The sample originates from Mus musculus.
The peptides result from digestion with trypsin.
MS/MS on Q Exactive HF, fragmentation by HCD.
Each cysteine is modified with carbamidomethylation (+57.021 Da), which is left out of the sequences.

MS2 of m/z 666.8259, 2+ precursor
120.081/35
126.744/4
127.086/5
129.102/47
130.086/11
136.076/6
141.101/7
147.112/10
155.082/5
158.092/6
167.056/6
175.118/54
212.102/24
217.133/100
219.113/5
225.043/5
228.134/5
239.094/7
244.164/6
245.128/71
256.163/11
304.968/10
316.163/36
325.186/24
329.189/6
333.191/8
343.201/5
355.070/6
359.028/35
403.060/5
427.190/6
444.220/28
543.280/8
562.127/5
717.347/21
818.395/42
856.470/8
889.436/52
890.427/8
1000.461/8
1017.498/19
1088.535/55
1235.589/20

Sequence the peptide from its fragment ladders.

The precursor appears at m/z 666.8259 with charge 2+; its neutral mass is 1331.637 Da.

The y series is read from the C-terminus and starts from water plus a proton (19.018):
y1 175.118: +156.100 = R
y(n) 543.280: +368.162 = an open gap
y(n) 717.347: +174.067 = a gap consistent with S + S
y(n) 818.395: +101.048 = T
y(n) 1017.498: +199.103 = a gap, perhaps A + Q
y(n) 1088.535: +71.037 = A
y(n) 1235.589: +147.054 = F
Difference between MH+ and the last y ion: 97.06 = P

The b-ion series, read from the N-terminus, with a start of 1.007 (one proton):
b2 245.128: +244.121 = a gap, perhaps F + P, or L/I + M
b3 316.163: +71.035 = A
b4 444.220: +128.057 = Q
b(n) 889.436: +445.216 = an open gap

The complement of y 818.395 lies 71.04 from b 444.220: A
The complement of y 543.280 lies 99.06 from b 889.436: V
The complement of y 175.118 lies 269.10 from b 889.436: an open gap

That gives PFAQAT{174.067}V{269.10}R; these steps do not settle the rest.

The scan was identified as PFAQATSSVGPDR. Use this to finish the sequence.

The gap of 174.067 is SS, calculated 174.064.
The gap of 269.10 is GPD, calculated 269.101.
The peptide's calculated mass is 1331.647 Da.

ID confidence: 99%
Peak assignments:
ion	m/z
y1 +R	175.12
y5	543.28
y7 +SS	717.35
y8 +T	818.40
y10 +QA	1017.50
y11 +A	1088.54
y12 +F	1235.59
b2 +PF	245.13
b3 +A	316.16
b4 +Q	444.22
b9	889.44
y1-NH3	158.09
y10-NH3	1000.46
b4-NH3	427.19
a2	217.13
internal-GP-CO	127.09
internal-GP	155.08
internal-FA	219.11
immonium F	120.08